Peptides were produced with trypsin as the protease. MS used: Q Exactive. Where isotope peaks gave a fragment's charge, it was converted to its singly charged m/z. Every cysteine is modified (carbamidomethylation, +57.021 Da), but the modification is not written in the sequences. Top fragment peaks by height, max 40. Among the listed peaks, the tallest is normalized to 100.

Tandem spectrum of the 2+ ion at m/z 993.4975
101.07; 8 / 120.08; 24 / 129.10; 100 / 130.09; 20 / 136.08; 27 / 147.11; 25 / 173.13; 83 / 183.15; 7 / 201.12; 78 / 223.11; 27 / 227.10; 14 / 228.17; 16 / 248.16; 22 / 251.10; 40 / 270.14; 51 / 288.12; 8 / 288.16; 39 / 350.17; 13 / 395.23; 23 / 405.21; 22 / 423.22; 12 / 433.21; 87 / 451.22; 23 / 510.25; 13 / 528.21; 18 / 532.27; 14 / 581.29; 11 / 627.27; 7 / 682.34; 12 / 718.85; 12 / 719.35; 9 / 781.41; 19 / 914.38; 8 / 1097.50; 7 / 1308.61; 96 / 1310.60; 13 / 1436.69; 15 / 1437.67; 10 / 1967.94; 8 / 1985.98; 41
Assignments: y1+ at 147.11 | y2+ at 248.16 | y3+ at 395.23 | y4+ at 510.25 | y5+ at 581.29 | y6+ at 682.34 | y7+ at 781.41 | y11+ at 1308.61 | y12+ at 1436.69 | y12++ at 718.85 | b2+ at 201.12 | b3+ at 288.16 | b4+ at 451.22 | y1-H2O+ at 129.10 | y1-NH3+ at 130.09 | b3-H2O+ at 270.14 | b4-H2O+ at 433.21 | b5-H2O+ at 532.27 | a2+ at 173.13 | a4+ at 423.22 | precursor+ at 1985.98 | SY-CO internal at 223.11 | PE internal at 227.10 | VK internal at 228.17 | SY internal at 251.10 | TAD internal at 288.12 | VSY internal at 350.17 | PEWD internal at 528.21 | PEWDV internal at 627.27 | immonium F at 120.08 | immonium Y at 136.08
Suggested sequence: TVSYVKPEWDVTADFTK (secure)
PTMs: none | Formula: C92H136N20O29 | Precursor mass error: +1.1 ppm | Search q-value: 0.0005